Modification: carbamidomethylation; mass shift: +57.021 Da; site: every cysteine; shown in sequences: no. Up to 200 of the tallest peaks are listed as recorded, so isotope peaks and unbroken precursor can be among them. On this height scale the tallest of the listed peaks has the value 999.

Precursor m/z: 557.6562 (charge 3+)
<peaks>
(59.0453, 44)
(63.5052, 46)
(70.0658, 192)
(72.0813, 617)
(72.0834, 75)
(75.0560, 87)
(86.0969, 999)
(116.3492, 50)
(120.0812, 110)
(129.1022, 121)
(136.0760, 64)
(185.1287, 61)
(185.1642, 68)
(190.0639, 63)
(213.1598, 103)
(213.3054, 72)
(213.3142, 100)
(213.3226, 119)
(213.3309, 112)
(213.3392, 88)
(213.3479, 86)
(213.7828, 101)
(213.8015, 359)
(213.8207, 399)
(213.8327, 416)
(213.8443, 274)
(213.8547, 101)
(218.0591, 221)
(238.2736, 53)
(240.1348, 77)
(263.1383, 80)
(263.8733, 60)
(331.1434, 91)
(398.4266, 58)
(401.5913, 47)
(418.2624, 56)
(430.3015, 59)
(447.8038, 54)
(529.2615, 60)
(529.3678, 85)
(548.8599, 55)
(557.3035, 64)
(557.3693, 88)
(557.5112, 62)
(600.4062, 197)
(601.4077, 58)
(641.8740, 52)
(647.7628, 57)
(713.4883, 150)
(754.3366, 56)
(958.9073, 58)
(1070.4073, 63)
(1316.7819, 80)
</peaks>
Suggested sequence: GCIVGSDIGVLAVAIVK
Match probability: 0.90
Other possibilities: none close
Modified residues: only the fixed ones; Elemental formula: C74H131N19O22S; Calculated monoisotopic mass: 1669.9437 Da; Error: +1.8 ppm; Bond coverage: 6 of 16; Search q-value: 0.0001; Protein: 40S ribosomal protein S6 (CNAG_01152, J9VL75)
Assigned peaks: 72.0813 -> V immonium, 86.0969 -> L/I immonium, 129.1022 -> y1-H2O, 190.0639 -> a2, 218.0591 -> b2, 331.1434 -> b3, 430.3015 -> y4, 529.3678 -> y5, 600.4062 -> y6, 601.4077 -> y6 isotope, 713.4883 -> y7

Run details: Species of origin: Cryptococcus neoformans VNI. Sample details: strain: clinical isolate 2807 (VNI); material: cytoplasmic protein extract of yeast cells; medium: minimal medium. Digestion protease: trypsin. Instrument of acquisition: Q Exactive HF.